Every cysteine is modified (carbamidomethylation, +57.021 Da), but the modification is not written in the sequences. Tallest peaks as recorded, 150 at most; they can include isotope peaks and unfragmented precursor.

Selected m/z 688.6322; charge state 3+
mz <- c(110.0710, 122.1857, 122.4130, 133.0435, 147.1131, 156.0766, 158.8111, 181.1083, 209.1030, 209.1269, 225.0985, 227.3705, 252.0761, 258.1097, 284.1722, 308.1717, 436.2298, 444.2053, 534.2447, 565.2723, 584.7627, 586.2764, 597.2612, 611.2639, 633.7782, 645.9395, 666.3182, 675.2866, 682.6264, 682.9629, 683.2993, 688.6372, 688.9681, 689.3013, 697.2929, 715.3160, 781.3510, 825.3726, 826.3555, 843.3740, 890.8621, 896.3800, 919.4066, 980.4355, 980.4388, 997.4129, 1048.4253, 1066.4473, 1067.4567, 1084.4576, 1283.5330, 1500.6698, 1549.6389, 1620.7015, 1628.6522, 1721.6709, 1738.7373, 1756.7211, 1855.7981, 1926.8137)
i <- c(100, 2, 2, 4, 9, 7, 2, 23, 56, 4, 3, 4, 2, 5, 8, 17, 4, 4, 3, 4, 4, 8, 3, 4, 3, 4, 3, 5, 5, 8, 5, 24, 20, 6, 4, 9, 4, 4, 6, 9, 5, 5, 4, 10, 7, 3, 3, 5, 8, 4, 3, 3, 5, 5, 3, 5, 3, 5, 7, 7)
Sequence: HAVQETDDTSHQEAACHK - high
Share of listed intensity explained: 79%; Bond coverage: 17 of 17; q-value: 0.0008; From protein: Alpha-1-antiproteinase (SERPINA1, P34955); Location: 30-47; Taxon: Bos taurus; Order taken from the database: none
Fragment annotation: 147.1131 y(1)+ | 284.1722 y(2)+ | 444.2053 y(3)+ | 586.2764 y(5)+ | 715.3160 y(6)+ | 843.3740 y(7)+ | 980.4355 y(8)+ | 1067.4567 y(9)+ | 534.2447 y(9)++ | 584.7627 y(10)++ | 1283.5330 y(11)+ | 1628.6522 y(14)+ | 1756.7211 y(15)+ | 1855.7981 y(16)+ | 1926.8137 y(17)+ | 209.1030 b(2)+ | 308.1717 b(3)+ | 436.2298 b(4)+ | 565.2723 b(5)+ | 666.3182 b(6)+ | 781.3510 b(7)+ | 896.3800 b(8)+ | 997.4129 b(9)+ | 1084.4576 b(10)+ | 611.2639 b(11)++ | 675.2866 b(12)++ | 1549.6389 b(14)+ | 1620.7015 b(15)+ | 890.8621 b(16)++ | 825.3726 y(7)-H2O+ | 826.3555 y(7)-NH3+ | 1738.7373 y(15)-H2O+ | 919.4066 y(16)-H2O++ | 1066.4473 b(10)-H2O+ | 181.1083 a(2)+ | 682.6264 precursor-H2O+++ | 682.9629 precursor-NH3+++ | 225.0985 int SH | 258.1097 int QE | 110.0710 immonium H | 133.0435 immonium C(cam) | 683.2993 precursor-NH3+++ M+1

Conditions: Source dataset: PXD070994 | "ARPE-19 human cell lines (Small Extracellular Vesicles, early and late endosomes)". Source species: Homo sapiens. Proteolytic enzyme: trypsin. Instrument: Q Exactive HF.